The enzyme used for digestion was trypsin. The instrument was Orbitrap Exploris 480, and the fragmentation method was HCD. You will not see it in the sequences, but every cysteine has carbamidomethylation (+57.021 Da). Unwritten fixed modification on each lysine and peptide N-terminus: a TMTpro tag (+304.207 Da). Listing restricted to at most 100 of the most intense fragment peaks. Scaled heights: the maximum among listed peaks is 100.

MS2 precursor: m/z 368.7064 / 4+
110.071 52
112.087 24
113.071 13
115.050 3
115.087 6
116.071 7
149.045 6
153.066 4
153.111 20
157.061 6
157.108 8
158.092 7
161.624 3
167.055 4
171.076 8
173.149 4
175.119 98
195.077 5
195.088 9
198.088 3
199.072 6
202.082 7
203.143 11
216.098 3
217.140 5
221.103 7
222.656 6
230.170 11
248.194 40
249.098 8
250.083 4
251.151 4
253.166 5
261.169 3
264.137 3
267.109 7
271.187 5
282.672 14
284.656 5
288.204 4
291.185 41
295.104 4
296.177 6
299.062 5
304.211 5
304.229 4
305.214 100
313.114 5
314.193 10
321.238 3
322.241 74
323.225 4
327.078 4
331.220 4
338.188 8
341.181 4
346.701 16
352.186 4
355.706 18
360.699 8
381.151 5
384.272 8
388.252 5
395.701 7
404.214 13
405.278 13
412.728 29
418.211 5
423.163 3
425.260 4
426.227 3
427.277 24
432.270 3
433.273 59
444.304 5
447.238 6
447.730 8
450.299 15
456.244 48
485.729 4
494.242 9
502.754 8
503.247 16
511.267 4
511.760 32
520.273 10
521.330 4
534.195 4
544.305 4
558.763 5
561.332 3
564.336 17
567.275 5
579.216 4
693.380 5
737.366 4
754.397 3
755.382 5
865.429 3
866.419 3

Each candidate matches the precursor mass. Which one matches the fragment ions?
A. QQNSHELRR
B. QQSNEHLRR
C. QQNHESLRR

Choose B, QQSNEHLRR. Counting the matched b and y ions gives 9 for A, 11 for B and 8 for C.

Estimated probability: 99%
Annotation: {"whole tag": 305.214, "y1+": 175.119, "b1+": 433.273, "imm. H": 110.071, "y7++": 456.244, "y4++": 291.185, "y8-NH3++": 511.760, "y6++": 412.728, "y3-NH3+": 427.277, "imm. R-NH3": 112.087, "y5++": 355.706, "y4-NH3+": 564.336, "y5-H2O++": 346.701, "y4-NH3++": 282.672, "y6-NH3++": 404.214, "a1+": 405.278, "y8++": 520.273, "y2-NH3+": 314.193, "EH-H2O internal": 249.098, "y1-H2O+": 157.108, "y7-NH3++": 447.730, "SN internal": 202.082, "y1-NH3+": 158.092, "EH internal": 267.109, "y3++": 222.656, "y7-H2O++": 447.238, "NEH internal": 381.151, "y5-NH3+": 693.380, "y3+": 444.304, "y2+": 331.220, "y8-H2O++": 511.267, "HL internal": 251.151, "b2-NH3+": 544.305, "b2+": 561.332, "QS internal": 216.098, "QS-H2O internal": 198.088}